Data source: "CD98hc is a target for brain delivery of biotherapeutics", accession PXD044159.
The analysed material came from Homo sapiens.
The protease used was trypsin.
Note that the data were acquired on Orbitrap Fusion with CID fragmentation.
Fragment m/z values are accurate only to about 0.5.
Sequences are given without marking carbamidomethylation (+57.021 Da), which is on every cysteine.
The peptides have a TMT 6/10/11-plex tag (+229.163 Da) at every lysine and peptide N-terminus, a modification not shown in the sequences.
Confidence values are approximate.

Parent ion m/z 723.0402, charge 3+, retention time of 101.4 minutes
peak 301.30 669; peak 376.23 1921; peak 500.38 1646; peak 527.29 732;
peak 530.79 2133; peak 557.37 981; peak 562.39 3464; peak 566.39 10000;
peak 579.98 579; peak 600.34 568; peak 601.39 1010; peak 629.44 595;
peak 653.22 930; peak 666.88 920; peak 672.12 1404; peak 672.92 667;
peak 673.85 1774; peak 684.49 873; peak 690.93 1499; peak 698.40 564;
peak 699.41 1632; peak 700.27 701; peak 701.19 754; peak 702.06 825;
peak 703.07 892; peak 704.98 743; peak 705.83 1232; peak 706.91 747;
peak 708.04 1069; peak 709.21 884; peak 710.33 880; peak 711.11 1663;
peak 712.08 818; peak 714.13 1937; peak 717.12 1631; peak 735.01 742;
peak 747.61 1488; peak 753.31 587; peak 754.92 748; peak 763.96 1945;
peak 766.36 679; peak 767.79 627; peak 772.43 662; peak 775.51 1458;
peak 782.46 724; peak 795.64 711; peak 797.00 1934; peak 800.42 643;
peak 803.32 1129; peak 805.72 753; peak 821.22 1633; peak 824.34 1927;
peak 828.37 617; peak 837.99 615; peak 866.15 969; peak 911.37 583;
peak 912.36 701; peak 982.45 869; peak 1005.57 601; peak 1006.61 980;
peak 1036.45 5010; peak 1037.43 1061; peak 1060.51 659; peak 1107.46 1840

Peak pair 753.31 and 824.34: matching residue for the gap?
Observed difference: 71.03. Matching residue: alanine (A). Residue mass: 71.04.

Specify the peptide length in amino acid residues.
15 residues in total.

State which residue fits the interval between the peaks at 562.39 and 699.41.
The separation is 137.02, consistent with histidine (H) at residue mass 137.06.

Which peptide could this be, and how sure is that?
MGFSTAPDAPYTHWK 99%

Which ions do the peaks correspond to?
- y1, 376.23
- y2, 562.39
- y3, 699.41
- y4, 800.42
- y6, 1060.51
- y6²⁺, 530.79
- y7²⁺, 566.39
- y10²⁺, 708.04
- b5, 753.31
- b6, 824.34
- b8, 1036.45
- b9, 1107.46
- b11²⁺, 684.49
- b12²⁺, 735.01
- b13²⁺, 803.32
- y4-H2O, 782.46
- y7-H2O²⁺, 557.37
- precursor-H2O³⁺, 717.12
- y3 13C, 700.27
- b8 13C, 1037.43